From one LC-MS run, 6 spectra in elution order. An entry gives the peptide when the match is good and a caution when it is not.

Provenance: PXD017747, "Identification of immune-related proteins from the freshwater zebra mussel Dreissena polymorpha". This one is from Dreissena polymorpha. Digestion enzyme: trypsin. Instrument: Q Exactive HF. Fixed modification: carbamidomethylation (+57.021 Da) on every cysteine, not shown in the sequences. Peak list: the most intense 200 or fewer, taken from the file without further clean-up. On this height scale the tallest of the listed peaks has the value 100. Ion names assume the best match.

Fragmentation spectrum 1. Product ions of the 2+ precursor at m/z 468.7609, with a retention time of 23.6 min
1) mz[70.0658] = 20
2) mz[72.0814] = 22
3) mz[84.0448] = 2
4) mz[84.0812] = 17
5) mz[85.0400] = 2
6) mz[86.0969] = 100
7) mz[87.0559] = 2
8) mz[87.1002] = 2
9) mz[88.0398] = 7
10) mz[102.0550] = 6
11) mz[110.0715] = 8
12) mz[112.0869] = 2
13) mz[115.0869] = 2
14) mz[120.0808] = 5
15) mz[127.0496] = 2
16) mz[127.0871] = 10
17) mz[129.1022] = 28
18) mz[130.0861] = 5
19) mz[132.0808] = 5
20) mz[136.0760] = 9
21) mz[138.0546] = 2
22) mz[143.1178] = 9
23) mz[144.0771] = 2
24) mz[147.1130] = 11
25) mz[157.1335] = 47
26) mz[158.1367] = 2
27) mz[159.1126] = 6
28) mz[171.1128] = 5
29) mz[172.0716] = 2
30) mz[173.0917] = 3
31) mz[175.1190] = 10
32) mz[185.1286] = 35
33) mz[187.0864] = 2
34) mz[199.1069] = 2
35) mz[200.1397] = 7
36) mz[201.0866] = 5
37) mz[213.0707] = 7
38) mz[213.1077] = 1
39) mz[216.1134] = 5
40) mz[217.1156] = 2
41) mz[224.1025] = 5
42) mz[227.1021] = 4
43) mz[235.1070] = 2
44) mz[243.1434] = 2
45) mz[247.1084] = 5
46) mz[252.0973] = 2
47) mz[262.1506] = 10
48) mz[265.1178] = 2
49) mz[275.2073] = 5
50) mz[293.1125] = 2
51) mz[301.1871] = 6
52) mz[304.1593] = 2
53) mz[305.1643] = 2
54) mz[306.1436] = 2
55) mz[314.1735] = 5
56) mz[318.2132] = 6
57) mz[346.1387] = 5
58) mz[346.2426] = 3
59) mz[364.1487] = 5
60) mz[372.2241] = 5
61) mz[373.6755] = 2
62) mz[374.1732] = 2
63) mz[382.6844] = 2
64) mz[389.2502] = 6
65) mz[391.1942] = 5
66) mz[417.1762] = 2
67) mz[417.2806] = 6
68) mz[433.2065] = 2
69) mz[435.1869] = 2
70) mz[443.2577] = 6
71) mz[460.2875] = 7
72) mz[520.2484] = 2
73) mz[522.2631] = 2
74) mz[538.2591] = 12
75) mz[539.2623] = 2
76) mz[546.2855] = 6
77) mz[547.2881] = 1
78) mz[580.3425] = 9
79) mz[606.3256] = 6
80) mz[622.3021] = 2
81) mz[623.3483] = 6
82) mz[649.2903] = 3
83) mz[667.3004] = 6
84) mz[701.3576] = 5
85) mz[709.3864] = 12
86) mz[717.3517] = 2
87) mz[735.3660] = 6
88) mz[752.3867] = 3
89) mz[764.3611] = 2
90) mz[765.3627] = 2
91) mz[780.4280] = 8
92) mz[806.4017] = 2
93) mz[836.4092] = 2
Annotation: 86.0969 imm L/I, 157.1335 a2+, 185.1286 b2+, 129.1022 y1-H2O+, 84.0812 imm K-NH3, 147.1130 y1+, 136.0760 imm Y, 460.2875 y4+, 606.3256 y5-NH3+, 443.2577 y4-NH3+, 623.3483 y5+, 301.1871 y2-NH3+, 389.2502 y3+, 735.3660 y6-NH3+, 102.0550 imm E, 318.2132 y2+, 314.1735 b3+, 201.0866 int(AE), 364.1487 int(AEY), 130.0861 y1-NH3+, 346.1387 int(AEY-H2O), 372.2241 y3-NH3+, 173.0917 int(AE-CO), 752.3867 y6+, 265.1178 int(EY-CO), 84.0448 imm E-H2O, 306.1436 int(YAA), 806.4017 y7-NH3+, 435.1869 int(AEYA), 87.1002 imm L/I M+1, 235.1070 int(YA), 293.1125 int(EY), 243.1434 int(AK(carb)), 158.1367 a2+ M+1
Best match: LAEYAAK(carb)K - 90%

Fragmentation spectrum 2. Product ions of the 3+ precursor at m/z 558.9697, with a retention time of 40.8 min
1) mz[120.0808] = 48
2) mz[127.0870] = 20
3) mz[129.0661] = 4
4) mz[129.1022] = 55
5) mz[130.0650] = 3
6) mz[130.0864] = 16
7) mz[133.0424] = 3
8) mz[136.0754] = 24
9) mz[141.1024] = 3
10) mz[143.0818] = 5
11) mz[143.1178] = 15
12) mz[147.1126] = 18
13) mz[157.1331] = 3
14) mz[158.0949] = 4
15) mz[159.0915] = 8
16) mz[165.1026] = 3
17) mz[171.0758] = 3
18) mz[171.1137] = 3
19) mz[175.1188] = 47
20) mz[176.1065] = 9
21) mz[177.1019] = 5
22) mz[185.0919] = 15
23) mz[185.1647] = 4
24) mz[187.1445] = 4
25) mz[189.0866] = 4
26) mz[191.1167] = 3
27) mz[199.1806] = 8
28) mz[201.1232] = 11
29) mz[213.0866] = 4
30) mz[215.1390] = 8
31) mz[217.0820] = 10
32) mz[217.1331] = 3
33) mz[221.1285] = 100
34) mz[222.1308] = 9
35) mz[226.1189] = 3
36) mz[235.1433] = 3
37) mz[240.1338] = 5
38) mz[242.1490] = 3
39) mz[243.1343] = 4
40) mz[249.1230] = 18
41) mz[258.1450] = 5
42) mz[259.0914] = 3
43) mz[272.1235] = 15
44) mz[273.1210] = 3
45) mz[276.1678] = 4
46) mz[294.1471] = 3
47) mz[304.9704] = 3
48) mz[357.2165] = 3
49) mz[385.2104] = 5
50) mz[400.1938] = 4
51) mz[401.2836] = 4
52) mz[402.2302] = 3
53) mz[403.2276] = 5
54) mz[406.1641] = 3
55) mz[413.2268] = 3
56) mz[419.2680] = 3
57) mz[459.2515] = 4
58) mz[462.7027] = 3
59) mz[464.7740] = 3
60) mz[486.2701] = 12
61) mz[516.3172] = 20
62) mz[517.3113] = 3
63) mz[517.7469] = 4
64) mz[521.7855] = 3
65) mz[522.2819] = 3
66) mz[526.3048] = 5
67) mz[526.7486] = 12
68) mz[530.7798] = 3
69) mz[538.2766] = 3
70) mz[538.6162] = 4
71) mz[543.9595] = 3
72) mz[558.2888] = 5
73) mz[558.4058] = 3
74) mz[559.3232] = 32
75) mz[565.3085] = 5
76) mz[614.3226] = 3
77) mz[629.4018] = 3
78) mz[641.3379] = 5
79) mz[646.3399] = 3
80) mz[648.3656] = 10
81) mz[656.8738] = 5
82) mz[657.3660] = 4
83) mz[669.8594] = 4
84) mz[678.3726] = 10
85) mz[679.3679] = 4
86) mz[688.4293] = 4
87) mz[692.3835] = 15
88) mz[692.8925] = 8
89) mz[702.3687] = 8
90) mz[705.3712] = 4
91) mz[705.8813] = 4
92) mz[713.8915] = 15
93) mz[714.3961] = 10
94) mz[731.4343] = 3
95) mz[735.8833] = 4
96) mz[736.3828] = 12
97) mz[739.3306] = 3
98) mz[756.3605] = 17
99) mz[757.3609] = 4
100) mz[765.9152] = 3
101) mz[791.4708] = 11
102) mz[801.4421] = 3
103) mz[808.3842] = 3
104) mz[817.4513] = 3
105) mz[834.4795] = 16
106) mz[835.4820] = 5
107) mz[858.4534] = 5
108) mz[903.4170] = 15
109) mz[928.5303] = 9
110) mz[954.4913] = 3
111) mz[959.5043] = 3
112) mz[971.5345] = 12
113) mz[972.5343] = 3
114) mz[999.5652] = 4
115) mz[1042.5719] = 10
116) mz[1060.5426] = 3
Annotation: 221.1285 a2+, 120.0808 imm F, 175.1188 y1+, 249.1230 b2+, 834.4795 y7+, 272.1235 int(AAE), 713.8915 y13++, 486.2701 y8++, 971.5345 y8+, 1042.5719 y9+, 714.3961 y13++ M+1, 678.3726 y12++, 222.1308 a2+ M+1, 835.4820 y7+ M+1, 385.2104 int(AAEI), 705.3712 y13-NH3++, 669.8594 y12-NH3++, 158.0949 y1-NH3+, 521.7855 y9++, 972.5343 y8+ M+1, 817.4513 y7-NH3+
Best match: TFAAEIAHSVSSK(carb)KR - 20%; else TFAAEIAHSVSSKK(carb)R - 10%
The site of the modification is ambiguous.

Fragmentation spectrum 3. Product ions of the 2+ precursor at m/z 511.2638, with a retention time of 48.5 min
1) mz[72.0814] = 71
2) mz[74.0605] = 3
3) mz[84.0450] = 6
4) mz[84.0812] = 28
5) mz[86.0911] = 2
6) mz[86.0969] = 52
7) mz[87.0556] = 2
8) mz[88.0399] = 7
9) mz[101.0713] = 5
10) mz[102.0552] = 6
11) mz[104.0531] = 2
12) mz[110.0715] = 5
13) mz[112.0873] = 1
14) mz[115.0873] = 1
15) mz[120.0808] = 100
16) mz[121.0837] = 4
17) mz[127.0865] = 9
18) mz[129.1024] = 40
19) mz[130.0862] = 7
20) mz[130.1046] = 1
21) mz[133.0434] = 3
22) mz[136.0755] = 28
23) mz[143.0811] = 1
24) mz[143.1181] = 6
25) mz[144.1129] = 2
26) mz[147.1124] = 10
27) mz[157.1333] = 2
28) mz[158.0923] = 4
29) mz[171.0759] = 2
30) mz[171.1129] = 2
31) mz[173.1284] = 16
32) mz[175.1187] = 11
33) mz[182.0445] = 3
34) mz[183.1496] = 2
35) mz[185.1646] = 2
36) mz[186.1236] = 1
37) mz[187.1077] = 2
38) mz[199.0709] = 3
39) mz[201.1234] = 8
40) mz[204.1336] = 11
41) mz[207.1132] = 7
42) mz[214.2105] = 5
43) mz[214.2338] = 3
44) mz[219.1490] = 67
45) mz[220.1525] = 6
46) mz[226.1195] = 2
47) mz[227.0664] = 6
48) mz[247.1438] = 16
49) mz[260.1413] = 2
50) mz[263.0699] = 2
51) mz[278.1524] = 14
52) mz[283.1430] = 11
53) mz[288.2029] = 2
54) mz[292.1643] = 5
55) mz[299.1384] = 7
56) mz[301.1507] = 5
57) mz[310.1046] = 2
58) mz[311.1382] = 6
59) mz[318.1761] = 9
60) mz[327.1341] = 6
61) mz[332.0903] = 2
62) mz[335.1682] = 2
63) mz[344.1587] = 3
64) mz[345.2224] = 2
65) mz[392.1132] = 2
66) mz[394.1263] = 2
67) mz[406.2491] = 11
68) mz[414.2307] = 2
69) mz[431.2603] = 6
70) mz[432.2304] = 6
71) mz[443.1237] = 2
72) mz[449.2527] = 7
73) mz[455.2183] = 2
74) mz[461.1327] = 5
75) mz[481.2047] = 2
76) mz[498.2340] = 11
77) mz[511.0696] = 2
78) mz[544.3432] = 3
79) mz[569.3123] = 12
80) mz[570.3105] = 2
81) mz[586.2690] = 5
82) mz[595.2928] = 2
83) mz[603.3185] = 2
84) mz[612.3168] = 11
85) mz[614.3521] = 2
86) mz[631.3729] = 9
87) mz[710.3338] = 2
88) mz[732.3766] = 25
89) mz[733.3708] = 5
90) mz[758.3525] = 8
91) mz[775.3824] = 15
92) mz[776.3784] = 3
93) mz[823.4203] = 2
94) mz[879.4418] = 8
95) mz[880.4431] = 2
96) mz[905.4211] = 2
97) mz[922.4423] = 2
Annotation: 120.0808 imm F, 72.0814 imm V, 219.1490 a2+, 129.1024 y1-H2O+, 84.0812 imm K-NH3, 136.0755 imm Y, 247.1438 b2+, 775.3824 y5+, 278.1524 y2+, 612.3168 y4+, 498.2340 int(YYK(carb)), 283.1430 int(FY-CO), 147.1124 y1+, 758.3525 y5-NH3+, 299.1384 int(YY-CO), 130.0862 y1-NH3+, 449.2527 y3+, 220.1525 a2+ M+1, 311.1382 int(FY), 327.1341 int(YY), 432.2304 y3-NH3+, 121.0837 imm F M+1, 595.2928 y4-NH3+, 905.4211 y6-NH3+, 922.4423 y6+, 260.1413 y2-H2O+, 104.0531 imm M, 335.1682 int(YK(carb)), 130.1046 y1-H2O+ M+1
Best match: VFYYK(carb)MK - 90%
Protein's organism: Dreissena polymorpha

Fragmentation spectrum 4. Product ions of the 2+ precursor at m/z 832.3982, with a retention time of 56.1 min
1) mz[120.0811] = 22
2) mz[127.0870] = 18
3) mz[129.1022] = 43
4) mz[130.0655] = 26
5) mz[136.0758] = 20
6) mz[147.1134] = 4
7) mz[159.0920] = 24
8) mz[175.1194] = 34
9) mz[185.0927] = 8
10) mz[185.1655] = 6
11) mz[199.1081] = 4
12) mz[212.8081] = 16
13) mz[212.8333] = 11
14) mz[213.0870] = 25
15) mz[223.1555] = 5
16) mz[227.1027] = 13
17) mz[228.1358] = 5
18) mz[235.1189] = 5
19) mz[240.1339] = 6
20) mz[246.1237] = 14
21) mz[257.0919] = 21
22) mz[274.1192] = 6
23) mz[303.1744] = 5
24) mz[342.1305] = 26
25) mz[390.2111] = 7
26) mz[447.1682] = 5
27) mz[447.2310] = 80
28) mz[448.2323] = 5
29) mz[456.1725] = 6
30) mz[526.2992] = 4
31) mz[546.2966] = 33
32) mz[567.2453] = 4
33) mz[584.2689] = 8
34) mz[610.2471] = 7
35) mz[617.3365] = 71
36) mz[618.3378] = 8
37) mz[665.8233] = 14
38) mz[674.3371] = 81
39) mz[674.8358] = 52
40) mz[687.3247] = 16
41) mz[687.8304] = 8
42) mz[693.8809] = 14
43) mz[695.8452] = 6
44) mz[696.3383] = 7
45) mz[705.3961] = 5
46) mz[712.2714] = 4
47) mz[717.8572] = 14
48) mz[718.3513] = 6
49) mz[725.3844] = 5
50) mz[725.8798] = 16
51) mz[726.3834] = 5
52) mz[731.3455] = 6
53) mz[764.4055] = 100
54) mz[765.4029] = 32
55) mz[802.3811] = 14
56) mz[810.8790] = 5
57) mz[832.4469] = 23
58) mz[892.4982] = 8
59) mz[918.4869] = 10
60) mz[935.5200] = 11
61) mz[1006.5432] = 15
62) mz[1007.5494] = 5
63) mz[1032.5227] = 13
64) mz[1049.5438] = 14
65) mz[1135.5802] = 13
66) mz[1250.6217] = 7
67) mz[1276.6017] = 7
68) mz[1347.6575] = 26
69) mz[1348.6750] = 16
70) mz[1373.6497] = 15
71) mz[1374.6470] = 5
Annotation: -
Best match: no reliable match

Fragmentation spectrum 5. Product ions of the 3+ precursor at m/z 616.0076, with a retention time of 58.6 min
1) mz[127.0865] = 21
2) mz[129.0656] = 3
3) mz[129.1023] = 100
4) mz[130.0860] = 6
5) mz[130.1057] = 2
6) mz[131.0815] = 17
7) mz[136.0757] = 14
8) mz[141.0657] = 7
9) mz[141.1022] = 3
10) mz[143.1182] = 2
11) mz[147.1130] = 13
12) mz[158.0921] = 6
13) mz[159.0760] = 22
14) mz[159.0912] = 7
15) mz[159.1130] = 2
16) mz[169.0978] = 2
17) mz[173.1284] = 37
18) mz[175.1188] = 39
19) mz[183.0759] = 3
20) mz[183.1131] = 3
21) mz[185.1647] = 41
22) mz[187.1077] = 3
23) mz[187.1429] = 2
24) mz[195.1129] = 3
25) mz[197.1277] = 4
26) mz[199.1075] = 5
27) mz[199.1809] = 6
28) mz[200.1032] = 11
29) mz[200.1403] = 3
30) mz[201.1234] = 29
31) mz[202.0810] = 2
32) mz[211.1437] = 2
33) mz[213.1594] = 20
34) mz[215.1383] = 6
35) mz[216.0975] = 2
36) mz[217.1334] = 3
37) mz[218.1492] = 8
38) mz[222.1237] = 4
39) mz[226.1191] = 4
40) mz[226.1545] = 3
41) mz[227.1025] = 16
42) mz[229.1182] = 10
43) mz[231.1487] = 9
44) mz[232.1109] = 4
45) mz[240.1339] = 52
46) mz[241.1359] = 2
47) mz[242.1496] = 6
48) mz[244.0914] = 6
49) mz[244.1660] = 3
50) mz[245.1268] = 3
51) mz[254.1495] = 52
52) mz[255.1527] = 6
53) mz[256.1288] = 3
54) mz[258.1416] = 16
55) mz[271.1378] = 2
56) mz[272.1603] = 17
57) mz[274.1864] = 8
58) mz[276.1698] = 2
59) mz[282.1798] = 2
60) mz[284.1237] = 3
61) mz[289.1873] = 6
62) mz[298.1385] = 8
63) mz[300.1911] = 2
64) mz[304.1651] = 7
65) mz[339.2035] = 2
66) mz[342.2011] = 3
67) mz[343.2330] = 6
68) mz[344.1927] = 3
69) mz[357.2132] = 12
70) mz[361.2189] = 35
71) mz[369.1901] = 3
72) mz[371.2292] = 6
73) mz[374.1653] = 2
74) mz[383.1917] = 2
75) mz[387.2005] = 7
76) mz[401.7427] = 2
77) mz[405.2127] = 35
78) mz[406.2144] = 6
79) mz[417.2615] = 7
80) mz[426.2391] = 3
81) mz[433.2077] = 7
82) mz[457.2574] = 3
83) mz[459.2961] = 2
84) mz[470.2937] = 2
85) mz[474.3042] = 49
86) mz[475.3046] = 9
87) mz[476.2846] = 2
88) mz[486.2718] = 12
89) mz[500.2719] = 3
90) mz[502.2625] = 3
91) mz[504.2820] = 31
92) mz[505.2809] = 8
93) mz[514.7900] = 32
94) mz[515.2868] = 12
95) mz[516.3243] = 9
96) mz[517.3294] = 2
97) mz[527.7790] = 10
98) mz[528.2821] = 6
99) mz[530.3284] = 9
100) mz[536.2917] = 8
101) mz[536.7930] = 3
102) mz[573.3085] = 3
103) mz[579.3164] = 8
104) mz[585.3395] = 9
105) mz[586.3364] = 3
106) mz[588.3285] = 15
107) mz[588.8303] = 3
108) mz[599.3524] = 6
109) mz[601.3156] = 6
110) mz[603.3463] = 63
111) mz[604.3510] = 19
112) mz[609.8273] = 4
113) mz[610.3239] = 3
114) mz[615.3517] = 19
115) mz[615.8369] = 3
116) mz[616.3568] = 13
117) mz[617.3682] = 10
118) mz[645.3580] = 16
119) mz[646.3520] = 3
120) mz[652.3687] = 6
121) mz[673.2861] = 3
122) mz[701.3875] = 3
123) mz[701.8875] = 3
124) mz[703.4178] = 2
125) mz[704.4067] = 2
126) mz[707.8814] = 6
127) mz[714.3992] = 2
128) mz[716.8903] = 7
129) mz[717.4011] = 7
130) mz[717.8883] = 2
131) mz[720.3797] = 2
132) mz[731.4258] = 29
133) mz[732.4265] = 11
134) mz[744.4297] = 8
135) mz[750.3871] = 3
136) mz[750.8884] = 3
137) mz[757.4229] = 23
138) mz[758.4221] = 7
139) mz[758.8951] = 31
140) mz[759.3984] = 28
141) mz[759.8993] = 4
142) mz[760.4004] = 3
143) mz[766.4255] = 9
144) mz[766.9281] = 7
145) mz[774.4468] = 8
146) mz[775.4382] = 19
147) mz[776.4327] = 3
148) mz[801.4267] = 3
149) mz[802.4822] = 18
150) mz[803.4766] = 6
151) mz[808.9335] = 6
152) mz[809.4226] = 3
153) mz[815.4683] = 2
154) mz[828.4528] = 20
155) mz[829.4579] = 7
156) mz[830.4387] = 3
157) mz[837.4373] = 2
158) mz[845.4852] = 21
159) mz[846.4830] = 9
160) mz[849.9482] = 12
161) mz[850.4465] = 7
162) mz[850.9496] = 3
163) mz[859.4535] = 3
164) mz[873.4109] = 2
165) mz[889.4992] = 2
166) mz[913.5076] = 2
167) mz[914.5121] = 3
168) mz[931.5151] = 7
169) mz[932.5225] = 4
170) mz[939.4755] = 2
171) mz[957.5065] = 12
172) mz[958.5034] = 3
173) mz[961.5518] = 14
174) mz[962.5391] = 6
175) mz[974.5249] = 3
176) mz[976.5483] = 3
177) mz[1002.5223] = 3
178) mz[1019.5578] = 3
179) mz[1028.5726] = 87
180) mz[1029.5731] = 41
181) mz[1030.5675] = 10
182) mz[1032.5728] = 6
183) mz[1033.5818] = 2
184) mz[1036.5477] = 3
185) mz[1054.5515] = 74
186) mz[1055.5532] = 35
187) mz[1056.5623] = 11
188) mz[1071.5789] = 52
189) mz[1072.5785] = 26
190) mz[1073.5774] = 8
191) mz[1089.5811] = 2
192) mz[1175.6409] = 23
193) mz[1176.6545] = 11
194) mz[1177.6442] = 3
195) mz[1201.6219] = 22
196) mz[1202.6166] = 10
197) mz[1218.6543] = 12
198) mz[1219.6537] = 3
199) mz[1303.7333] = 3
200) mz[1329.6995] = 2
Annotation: 1054.5515 b10-H2O+, 603.3463 y5+, 254.1495 b3-H2O+, 1071.5789 y9+, 474.3042 y4+, 175.1188 y1+, 1055.5532 b10-H2O+ M+1, 361.2189 y3+, 405.2127 int(EKF), 504.2820 int(VEKF), 1072.5785 y9+ M+1, 757.4229 b7-H2O+, 159.0760 b2+, 1201.6219 y10-NH3+, 845.4852 y7+, 828.4528 y7-NH3+, 775.4382 b7+, 604.3510 y5+ M+1, 272.1603 b3+, 131.0815 a2+, 357.2132 int(VEK), 1218.6543 y10+, 957.5065 y8-NH3+, 1056.5623 b10-H2O+ M+2, 1202.6166 y10-NH3+ M+1, 527.7790 b10-H2O++, 846.4830 y7+ M+1, 475.3046 y4+ M+1, 585.3395 y5-H2O+, 298.1385 int(PEA), 274.1864 y2+, 774.4468 y6+, 505.2809 int(VEKF) M+1, 1073.5774 y9+ M+2, 536.2917 y9++, 829.4579 y7-NH3+ M+1, 387.2005 int(EKF-H2O), 758.4221 b7-H2O+ M+1, 141.0657 b2-H2O+, 601.3156 y10-NH3++, 371.2292 b4+, 406.2144 int(EKF) M+1, 343.2330 a4+, 528.2821 b10-H2O++ M+1, 255.1527 b3-H2O+ M+1, 158.0921 y1-NH3+, 609.8273 y10++, 974.5249 y8+, 342.2011 int(LVE), 244.1660 a3+, 502.2625 int(EKFP), 958.5034 y8-NH3+ M+1, 1219.6537 y10+ M+1, 610.3239 y10++ M+1, 536.7930 y9++ M+1, 344.1927 y3-NH3+, 500.2719 b5+, 339.2035 int(VEK-H2O), 282.1798 int(SLV-H2O), 470.2937 int(LVEK), 300.1911 int(SLV)
Best match: ASLVEKFPEAK(carb)EISVR - 90%
Protein's organism: Dreissena polymorpha

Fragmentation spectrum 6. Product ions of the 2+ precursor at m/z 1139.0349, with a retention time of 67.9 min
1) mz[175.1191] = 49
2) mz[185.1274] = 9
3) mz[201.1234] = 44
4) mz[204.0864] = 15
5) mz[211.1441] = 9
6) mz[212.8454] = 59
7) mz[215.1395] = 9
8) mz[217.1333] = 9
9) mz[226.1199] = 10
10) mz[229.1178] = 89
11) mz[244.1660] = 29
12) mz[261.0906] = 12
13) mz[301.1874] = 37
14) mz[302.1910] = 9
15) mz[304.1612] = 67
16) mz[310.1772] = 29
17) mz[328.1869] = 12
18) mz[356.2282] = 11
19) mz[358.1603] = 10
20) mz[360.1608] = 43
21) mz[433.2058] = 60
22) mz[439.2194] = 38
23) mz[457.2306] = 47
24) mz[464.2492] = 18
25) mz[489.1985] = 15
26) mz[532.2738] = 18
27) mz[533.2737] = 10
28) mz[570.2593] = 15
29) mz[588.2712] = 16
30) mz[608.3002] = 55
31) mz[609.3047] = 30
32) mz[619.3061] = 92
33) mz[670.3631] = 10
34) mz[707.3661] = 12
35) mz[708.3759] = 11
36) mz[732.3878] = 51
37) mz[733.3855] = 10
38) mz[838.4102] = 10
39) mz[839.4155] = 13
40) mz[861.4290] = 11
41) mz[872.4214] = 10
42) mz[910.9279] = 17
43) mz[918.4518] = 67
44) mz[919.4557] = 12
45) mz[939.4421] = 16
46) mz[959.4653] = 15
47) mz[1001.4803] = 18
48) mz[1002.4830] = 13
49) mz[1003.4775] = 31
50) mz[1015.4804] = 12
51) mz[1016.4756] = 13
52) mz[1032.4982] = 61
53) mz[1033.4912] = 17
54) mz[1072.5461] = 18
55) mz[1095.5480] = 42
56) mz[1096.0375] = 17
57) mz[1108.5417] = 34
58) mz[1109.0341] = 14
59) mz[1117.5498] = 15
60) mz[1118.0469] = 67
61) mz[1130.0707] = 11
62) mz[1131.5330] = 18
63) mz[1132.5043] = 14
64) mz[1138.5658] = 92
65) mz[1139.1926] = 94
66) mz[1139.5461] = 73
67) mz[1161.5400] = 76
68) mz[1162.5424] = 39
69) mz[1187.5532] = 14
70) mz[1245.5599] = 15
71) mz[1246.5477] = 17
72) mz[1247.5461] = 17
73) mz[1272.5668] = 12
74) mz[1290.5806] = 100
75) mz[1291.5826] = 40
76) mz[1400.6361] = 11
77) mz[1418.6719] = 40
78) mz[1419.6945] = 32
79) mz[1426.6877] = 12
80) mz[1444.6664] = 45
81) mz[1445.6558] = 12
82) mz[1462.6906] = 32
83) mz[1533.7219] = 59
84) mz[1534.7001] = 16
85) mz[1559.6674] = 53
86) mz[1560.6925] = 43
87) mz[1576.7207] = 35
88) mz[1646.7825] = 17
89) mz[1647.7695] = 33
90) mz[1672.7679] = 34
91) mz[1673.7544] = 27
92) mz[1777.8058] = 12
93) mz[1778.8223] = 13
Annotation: 1290.5806 y11+, 619.3061 y5+, 229.1178 b2+, 1161.5400 y10+, 304.1612 y2+, 918.4518 y8+, 1032.4982 y9+, 433.2058 y3+, 1559.6674 y13-NH3+, 732.3878 y6+, 175.1191 y1+, 457.2306 b4+, 1444.6664 y12-NH3+, 201.1234 a2+, 360.1608 int(VEM), 1291.5826 y11+ M+1, 1162.5424 y10+ M+1, 439.2194 b4-H2O+, 1576.7207 y13+, 1672.7679 y14-NH3+, 310.1772 b3-H2O+, 532.2738 y4+, 910.9279 y15++, 588.2712 b5+, 570.2593 b5-H2O+, 489.1985 int(EMLD), 1245.5599 b10+, 1016.4756 y17-NH3++, 919.4557 y8+ M+1, 261.0906 int(EM), 1272.5668 y11-H2O+, 1015.4804 y9-NH3+, 328.1869 b3+, 861.4290 y7+, 358.1603 int(VEE), 733.3855 y6+ M+1, 533.2737 y4+ M+1
Best match: EVVEMLDK(carb)EENGELSVEER - 65%